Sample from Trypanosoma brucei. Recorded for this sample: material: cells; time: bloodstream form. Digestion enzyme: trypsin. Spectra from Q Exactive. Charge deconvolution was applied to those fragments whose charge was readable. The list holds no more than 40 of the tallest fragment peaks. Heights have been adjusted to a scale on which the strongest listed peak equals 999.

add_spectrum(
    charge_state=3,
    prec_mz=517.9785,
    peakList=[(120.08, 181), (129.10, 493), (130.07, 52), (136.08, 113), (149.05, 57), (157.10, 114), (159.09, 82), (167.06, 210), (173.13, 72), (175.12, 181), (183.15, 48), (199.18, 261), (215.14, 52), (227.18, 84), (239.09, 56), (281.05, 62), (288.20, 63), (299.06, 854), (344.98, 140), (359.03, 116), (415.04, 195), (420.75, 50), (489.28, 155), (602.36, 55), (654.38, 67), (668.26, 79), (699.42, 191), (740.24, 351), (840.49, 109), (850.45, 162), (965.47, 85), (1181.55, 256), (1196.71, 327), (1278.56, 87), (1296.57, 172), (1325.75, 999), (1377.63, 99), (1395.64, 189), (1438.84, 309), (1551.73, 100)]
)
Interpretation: LLESLRPPLGLTSR (fairly high, 90%)
Calculated monoisotopic mass: 1550.9144 Da
Precursor mass error: -0.5 ppm
Intensity explained: 33%
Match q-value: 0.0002
Taxon: Trypanosoma brucei
Observed mass: 1550.914 Da
Peak annotations: 175.12 = y(1) | 199.18 = a(2) | 227.18 = b(2) | 420.75 = y(8)²⁺ | 654.38 = y(12)-H2O²⁺ | 840.49 = y(8) | 1196.71 = y(11) | 1325.75 = y(12) | 1438.84 = y(13)